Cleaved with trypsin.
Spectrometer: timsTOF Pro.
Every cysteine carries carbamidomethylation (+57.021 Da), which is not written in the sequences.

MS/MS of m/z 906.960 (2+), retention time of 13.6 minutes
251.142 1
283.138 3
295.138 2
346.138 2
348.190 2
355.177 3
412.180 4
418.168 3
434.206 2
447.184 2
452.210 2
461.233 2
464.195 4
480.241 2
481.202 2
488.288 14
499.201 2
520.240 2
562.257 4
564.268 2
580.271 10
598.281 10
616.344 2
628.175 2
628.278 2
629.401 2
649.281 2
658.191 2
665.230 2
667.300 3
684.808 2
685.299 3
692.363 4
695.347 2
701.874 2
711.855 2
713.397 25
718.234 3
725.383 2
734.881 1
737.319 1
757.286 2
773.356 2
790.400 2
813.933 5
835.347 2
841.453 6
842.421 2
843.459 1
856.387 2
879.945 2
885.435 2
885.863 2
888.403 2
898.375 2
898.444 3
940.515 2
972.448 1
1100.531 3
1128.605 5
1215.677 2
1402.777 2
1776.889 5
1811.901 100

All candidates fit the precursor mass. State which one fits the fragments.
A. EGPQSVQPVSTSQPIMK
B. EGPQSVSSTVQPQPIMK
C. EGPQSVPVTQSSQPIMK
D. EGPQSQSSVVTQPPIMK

Final answer: B, EGPQSVSSTVQPQPIMK. b and y ions matched in the spectrum: 5 for A, 11 for B, 7 for C and 5 for D.

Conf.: high, 99%
Fragment annotation:
283.138 → int GPQ
412.180 → b_4+
481.202 → b_5-H2O+
488.288 → y_4+
580.271 → b_6-H2O+
598.281 → b_6+
616.344 → y_5+
667.300 → b_7-H2O+
692.363 → y_13-H2O++
713.397 → y_6+
813.933 → y_15++
841.453 → y_7+
898.444 → precursor-NH3++
940.515 → y_8+
972.448 → b_10+
1100.531 → b_11+
1128.605 → y_10+